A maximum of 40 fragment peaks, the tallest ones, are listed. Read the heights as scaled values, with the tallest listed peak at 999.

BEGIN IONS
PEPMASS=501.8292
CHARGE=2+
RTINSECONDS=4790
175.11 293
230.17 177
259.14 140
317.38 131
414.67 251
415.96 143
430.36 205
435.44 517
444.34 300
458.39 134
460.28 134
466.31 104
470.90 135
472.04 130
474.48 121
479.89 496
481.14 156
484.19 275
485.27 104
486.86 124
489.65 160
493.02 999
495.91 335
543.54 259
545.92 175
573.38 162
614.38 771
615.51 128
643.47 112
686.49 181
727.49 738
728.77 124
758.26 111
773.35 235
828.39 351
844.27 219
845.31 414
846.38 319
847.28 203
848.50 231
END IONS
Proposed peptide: (tmt)-SLLAITR
Confidence: 30%
Next best: (tmt)-SIIALTR (30%); (tmt)-SLIALTR (30%)
Ions assigned (top candidate): 175.11 [y1] | 259.14 [y2-NH3] | 430.36 [b2] | 460.28 [y4] | 493.02 [prec-H2O++] | 573.38 [y5] | 614.38 [b4] | 615.51 [b4 isotope] | 686.49 [y6] | 727.49 [b5] | 828.39 [b6]

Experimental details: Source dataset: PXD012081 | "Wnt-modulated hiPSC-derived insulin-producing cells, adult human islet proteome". The sample was sourced from Homo sapiens. The sample: run type: fraction series; material: hiPSC-derived pancreatic endocrine cells and adult pancreatic islets (mixed in TMT pool); extract: basic pH reversed-phase peptide fraction. Enzyme: trypsin. Instrument: Orbitrap Fusion; fragmentation: CID. Fragments were measured at unit resolution, so match them within 0.5 m/z.